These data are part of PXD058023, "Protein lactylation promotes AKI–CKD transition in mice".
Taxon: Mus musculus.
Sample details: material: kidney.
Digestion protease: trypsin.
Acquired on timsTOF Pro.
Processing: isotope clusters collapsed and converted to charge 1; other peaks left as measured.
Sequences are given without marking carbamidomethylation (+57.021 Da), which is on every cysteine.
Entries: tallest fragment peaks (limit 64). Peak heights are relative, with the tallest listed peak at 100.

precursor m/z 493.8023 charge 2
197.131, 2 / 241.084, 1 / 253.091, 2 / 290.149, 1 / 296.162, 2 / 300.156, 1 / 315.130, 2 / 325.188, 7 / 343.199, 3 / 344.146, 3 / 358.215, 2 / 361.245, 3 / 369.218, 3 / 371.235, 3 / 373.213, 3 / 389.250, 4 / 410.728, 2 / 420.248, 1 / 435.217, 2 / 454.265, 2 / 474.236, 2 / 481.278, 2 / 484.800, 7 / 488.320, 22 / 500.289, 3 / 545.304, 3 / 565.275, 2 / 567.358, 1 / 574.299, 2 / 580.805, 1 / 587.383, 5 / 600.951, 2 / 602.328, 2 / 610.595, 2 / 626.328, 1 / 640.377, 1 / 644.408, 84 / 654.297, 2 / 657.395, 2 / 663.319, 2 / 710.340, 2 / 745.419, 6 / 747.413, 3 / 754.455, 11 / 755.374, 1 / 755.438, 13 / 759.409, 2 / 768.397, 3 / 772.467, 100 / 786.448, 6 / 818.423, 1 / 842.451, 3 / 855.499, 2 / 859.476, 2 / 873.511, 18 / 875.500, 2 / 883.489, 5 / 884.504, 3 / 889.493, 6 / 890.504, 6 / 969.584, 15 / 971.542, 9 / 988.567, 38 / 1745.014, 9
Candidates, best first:
#1 LTQGVVK[hydroxyisobutyryl]R - 0.90
PTMs: hydroxyisobutyrylation on K7 | Molecular formula: C43H79N13O13 | Bond coverage: 6 of 7 | Protein's organism: Mus musculus | Neutral mass: 985.590 Da | Stretches of unproven order: K7-R8
Fragment annotation:
y2	389.250
y3	488.320
y4	587.383
y5	644.408
y6	772.467
y7	873.511
b3	343.199
y6-NH3	755.438
y7-H2O	855.499
b2-H2O	197.131
b3-H2O	325.188
b5-H2O	481.278
precursor-H2O^2	484.800